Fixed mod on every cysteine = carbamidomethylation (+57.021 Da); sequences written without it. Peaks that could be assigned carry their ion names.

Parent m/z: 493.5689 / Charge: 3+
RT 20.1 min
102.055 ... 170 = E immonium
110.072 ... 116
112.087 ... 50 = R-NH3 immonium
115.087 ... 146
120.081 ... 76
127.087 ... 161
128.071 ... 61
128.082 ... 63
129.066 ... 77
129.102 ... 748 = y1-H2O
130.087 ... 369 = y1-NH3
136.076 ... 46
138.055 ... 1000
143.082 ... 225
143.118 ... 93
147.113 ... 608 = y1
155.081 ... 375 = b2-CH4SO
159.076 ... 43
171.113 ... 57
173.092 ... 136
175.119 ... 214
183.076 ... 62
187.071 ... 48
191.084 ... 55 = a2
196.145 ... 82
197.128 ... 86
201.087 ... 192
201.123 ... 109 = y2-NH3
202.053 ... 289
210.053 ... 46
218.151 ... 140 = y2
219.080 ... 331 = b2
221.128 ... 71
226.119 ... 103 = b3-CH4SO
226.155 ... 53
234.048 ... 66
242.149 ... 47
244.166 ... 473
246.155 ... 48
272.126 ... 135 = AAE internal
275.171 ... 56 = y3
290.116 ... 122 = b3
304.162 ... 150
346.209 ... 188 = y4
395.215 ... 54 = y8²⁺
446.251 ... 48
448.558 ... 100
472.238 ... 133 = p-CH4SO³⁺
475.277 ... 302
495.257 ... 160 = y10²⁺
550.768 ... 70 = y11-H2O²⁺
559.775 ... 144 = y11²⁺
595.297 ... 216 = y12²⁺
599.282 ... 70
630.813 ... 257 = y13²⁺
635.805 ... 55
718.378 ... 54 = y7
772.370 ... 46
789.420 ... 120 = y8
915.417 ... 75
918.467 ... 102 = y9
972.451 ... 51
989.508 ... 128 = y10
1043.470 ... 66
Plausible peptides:
  AM[Oxidation]AAEAEATRDAGAK - high, 99%
PTMs: oxidation on M2
Molecular formula: C58H99N19O24S
Calculated monoisotopic mass: 1477.6831 Da
Mass error: +1.2 ppm
Explained intensity: 50%
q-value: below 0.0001
Organism: Caenorhabditis elegans
Measured neutral mass: 1477.685 Da
Residues whose order the peaks leave open: A1-M2, T9-D11

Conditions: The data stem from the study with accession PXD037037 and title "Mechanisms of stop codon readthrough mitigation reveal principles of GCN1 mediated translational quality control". Species listed for the study: Caenorhabditis elegans and Homo sapiens. For digestion, trypsin was used. Tandem mass spectra were obtained on Q Exactive HF by means of HCD fragmentation.